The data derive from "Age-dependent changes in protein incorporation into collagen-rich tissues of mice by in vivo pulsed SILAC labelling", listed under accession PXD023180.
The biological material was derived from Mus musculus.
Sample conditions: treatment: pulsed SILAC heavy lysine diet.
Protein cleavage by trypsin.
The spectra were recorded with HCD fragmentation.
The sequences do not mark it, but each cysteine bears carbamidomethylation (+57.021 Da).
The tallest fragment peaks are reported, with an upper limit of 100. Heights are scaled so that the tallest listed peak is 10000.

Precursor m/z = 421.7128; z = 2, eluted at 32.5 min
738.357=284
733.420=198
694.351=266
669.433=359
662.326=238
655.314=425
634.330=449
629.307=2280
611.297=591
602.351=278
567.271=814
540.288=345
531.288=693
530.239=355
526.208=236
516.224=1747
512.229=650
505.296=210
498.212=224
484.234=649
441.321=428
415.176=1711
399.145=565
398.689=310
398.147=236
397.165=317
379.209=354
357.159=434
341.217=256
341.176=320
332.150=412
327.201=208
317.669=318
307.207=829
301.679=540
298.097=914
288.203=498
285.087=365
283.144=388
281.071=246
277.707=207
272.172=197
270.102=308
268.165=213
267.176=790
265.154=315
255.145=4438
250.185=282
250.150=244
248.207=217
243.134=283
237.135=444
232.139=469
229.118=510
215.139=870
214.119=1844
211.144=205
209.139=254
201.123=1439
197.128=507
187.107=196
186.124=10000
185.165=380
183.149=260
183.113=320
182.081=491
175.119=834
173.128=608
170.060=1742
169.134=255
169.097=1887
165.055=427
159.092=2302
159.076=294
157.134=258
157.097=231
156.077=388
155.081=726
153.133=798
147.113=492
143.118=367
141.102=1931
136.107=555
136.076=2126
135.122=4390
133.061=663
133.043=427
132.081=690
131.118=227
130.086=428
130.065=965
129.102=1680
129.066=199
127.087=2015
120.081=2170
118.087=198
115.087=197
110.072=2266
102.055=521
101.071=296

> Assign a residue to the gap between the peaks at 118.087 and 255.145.
A gap of 137.058 fits histidine (H), residue mass 137.059.

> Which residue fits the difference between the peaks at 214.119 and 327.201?
For a gap of 113.082, the match is leucine or isoleucine (L/I), with residue mass 113.084.

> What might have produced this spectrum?
  NVLTCHV | 98%

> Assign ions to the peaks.
m/z 110.072: imm. H
m/z 118.087: y1
m/z 133.043: imm. C(cam)
m/z 186.124: a2
m/z 214.119: b2
m/z 237.135: y2-H2O
m/z 255.145: y2
m/z 327.201: b3
m/z 397.165: y3-H2O
m/z 399.145: TCH internal
m/z 415.176: y3
m/z 498.212: y4-H2O
m/z 512.229: LTCH internal
m/z 516.224: y4
m/z 611.297: y5-H2O
m/z 629.307: y5

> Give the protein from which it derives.
Collagen alpha-3(VI) chain (Col6a3, E9PWQ3), residues 2577 to 2583.

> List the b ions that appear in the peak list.
b2 and b3.